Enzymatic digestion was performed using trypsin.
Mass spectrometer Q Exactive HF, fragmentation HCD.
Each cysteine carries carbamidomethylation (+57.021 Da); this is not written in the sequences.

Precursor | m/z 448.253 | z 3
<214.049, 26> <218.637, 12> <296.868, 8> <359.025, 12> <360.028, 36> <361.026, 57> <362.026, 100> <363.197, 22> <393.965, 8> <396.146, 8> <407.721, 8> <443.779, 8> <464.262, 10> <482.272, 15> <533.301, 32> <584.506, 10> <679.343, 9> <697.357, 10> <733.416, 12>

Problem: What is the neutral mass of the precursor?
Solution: From (m/z − 1.00728) × 3 we get 1341.737 Da.

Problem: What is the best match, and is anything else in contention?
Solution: ERPVQSLK[+42.0106]TSR, near certain, 99%

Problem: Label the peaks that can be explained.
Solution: y3 at 363.20, b4-H2O at 464.26, b4 at 482.27, y4 at 533.30, b6-H2O at 679.34, b6 at 697.36, y6 at 733.42

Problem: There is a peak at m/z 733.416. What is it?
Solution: m/z 733.416 is labelled y6, which refers to the last 6 residues (SLKTSR), charge 1+.

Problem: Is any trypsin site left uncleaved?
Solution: Zero.

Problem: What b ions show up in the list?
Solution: b4 and b6.

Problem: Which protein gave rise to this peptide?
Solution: Periphilin-1 (PPHLN1, Q8NEY8), residues 192 to 202.